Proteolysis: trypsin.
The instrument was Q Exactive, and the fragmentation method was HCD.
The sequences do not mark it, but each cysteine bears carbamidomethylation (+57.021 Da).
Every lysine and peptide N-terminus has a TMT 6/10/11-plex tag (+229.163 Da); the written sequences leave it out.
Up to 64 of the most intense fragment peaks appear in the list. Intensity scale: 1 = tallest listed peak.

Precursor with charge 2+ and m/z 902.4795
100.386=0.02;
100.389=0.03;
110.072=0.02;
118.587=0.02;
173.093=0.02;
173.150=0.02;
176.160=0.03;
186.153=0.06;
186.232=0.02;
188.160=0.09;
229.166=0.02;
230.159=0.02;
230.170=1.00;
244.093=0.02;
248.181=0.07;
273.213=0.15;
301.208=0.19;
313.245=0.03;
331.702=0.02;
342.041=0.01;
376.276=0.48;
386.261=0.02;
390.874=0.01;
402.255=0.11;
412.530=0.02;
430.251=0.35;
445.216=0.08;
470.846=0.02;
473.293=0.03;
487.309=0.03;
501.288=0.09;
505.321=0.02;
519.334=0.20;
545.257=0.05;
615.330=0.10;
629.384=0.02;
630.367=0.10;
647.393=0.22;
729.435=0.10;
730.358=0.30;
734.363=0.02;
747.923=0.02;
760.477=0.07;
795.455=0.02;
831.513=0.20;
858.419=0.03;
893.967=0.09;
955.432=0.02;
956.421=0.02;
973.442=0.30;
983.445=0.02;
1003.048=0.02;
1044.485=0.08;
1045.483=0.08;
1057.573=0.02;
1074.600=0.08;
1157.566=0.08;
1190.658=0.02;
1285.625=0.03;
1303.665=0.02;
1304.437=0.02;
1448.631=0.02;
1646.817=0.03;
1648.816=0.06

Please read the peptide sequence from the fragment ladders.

With a charge of 2+, the precursor at m/z 902.4795 amounts to 1802.944 Da as a neutral molecule.

y ions, from the C-terminus, starting at water plus a proton (19.018):
y1 376.276: +357.258 = K(+229.16)
y2 519.334: +143.058 = E(+14.02)
y3 647.393: +128.059 = Q
y4 760.477: +113.084 = L/I
y5 831.513: +71.036 = A
y7 1074.600: +243.087 = a gap that fits D + Q, or E + N, or G + W (order open)
y9 1303.665: +229.065 = a gap that fits D + N (order open)
From the last y ion to the whole peptide (MH+): 500.29 = a gap that fits D + R, after taking off the terminal +229.16 (order open)

b series from the N-terminal end, starting value H+ (1.007):
b1 301.208: +300.201 = A with the terminal +229.16
b2 430.251: +129.043 = E
b3 501.288: +71.037 = A
b4 615.330: +114.042 = N
b5 730.358: +115.028 = D
b6 858.419: +128.061 = Q
b7 973.442: +115.023 = D
b8 1044.485: +71.043 = A
b9 1157.566: +113.081 = L/I
b10 1285.625: +128.059 = Q
MH+ - H2O - last b ion: 500.32 = an open gap

The spectrum is assigned to AEANDQDAIQE(+14.02)K, calculated mass 1802.942 Da. These steps cannot tell L from I.

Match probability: 0.90
Matched peaks:
376.28: y1
519.33: y2
647.39: y3
760.48: y4
831.51: y5
1074.60: y7
1303.67: y9
301.21: b1
430.25: b2
501.29: b3
615.33: b4
730.36: b5
858.42: b6
973.44: b7
1044.49: b8
1157.57: b9
1285.63: b10
629.38: y3-H2O
630.37: y3-NH3
1057.57: y7-NH3
955.43: b7-H2O
956.42: b7-NH3
273.21: a1
402.26: a2
473.29: a3
893.97: prec-NH3²⁺
244.09: int. DQ
230.17: cleaved tag
1045.48: b8 isotope